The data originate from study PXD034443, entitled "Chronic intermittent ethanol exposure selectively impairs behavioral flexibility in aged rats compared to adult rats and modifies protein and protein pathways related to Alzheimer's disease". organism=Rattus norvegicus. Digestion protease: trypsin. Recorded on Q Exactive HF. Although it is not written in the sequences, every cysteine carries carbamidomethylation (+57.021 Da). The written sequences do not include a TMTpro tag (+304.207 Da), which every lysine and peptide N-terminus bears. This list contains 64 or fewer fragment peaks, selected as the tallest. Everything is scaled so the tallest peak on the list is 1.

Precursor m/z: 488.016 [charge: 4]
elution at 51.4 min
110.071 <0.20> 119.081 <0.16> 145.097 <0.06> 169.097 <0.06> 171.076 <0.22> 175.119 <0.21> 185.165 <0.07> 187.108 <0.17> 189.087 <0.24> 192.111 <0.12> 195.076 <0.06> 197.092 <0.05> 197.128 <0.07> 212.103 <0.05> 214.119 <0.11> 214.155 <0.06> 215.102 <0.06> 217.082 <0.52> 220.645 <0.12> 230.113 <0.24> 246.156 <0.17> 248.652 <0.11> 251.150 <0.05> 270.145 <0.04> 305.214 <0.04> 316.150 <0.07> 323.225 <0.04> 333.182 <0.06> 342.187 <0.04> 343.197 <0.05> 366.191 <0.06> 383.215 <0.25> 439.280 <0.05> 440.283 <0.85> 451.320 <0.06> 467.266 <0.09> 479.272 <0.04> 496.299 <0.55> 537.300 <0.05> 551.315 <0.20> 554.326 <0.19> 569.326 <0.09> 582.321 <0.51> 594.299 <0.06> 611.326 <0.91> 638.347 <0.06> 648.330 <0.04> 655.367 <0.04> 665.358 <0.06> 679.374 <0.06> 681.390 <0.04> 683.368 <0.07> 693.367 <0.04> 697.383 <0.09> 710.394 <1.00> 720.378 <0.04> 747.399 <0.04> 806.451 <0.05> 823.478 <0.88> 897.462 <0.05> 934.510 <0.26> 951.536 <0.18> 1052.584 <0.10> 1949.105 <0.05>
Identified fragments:
175.119  y1
246.156  y2
383.215  y3
192.111  y3²⁺
496.299  y4
248.652  y4²⁺
611.326  y5
710.394  y6
823.478  y7
951.536  y8
1052.584  y9
897.462  b5
366.191  y3-NH3
479.272  y4-NH3
594.299  y5-NH3
693.367  y6-NH3
806.451  y7-NH3
934.510  y8-NH3
467.266  y8-H2O²⁺
187.108  internal DV-CO
212.103  internal TQ-H2O
214.119  internal VN
215.102  internal DV
230.113  internal TQ
251.150  internal LH
343.197  internal TQL
110.071  H immonium
305.214  whole tag
Top hit: TDVNYTQLVDLHAR (very strong, 99%)
Chemical formula: C79[13C]7H138N22[15N]2O27
Share of listed intensity explained: 57%
Bond coverage: 9 of 13
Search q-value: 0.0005
From protein: Phospholipid hydroperoxide glutathione peroxidase (Gpx4, P36970)
Taxon: Rattus norvegicus